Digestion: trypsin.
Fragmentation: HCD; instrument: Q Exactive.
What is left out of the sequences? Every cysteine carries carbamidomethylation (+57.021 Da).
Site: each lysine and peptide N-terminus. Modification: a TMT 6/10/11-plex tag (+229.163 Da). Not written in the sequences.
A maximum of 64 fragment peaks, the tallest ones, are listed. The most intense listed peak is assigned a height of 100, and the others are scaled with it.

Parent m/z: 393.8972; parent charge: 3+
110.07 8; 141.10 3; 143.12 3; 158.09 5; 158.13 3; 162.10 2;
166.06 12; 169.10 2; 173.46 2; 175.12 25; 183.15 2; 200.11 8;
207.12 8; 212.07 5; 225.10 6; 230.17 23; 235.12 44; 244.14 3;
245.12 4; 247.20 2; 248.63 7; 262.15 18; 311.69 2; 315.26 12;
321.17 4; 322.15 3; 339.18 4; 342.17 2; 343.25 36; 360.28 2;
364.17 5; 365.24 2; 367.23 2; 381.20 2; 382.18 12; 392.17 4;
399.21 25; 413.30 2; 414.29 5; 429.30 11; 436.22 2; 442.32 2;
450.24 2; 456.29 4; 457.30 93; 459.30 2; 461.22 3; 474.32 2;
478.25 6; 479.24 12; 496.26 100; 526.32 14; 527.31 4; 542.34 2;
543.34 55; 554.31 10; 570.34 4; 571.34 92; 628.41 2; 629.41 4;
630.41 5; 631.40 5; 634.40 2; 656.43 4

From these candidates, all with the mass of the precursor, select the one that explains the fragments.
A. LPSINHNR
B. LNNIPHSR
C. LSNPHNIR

Candidate B: LNNIPHSR. Ion matches (b and y): 2 for A, 9 for B and 2 for C.

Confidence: 99%
Labelled peaks:
immonium H	110.07
y1-NH3	158.09
y1	175.12
y3(2+)	200.11
int PH-CO	207.12
int HS	225.10
whole tag	230.17
int PH	235.12
y2-H2O	244.14
y2-NH3	245.12
y4(2+)	248.63
y2	262.15
a1	315.26
int PHS	322.15
int NNI	342.17
b1	343.25
y3-H2O	381.20
y3-NH3	382.18
y3	399.21
a2	429.30
b2	457.30
y4-H2O	478.25
y4-NH3	479.24
y4	496.26
a3	543.34
b3-NH3	554.31
b3	571.34